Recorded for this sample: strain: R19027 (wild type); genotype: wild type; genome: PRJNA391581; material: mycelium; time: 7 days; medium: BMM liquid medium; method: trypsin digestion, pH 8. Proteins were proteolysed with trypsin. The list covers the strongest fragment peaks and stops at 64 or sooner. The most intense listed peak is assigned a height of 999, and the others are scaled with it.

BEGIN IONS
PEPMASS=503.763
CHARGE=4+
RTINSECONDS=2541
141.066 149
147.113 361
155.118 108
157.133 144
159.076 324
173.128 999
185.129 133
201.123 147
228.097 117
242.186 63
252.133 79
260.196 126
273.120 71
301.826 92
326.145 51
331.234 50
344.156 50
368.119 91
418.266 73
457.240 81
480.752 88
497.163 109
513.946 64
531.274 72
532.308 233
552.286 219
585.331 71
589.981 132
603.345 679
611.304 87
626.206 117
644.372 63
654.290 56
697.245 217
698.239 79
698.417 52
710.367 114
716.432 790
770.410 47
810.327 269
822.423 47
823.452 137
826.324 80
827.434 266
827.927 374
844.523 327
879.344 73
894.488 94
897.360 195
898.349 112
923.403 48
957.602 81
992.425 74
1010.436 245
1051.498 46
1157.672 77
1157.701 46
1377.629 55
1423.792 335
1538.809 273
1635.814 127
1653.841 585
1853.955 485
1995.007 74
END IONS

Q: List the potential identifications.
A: GTSIDDHEEALKLANSAIK
Confidence in the match: 0.99
Not ruled out: none in contention

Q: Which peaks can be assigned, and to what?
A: b2-H2O (141.066); y1 (147.113); int. AL-CO (157.133); b2 (159.076); int. AL (185.129); y4-NH3++ (201.123); b3-H2O (228.097); y2-H2O (242.186); y2 (260.196); int. ANS (273.120); y3 (331.234); int. ANSA (344.156); int. DDH (368.119); y4 (418.266); int. DDHE (497.163); y5 (532.308); y6-H2O (585.331); y6 (603.345); y7-H2O (698.417); y7 (716.432); y8 (844.523); y9 (957.602); y13 (1423.792); y14 (1538.809); y15 (1653.841); y17 (1853.955)

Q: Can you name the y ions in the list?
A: y1, y2, y3, y4, y5, y6, y7, y8, y9, y13, y14, y15 and y17.

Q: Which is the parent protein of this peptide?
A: Signal recognition particle subunit SRP72 (SMACR_07024, A0A8S9A1F2), residues 15 to 33.

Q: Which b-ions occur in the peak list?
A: b2.

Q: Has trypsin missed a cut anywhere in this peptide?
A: missed=1; after K12.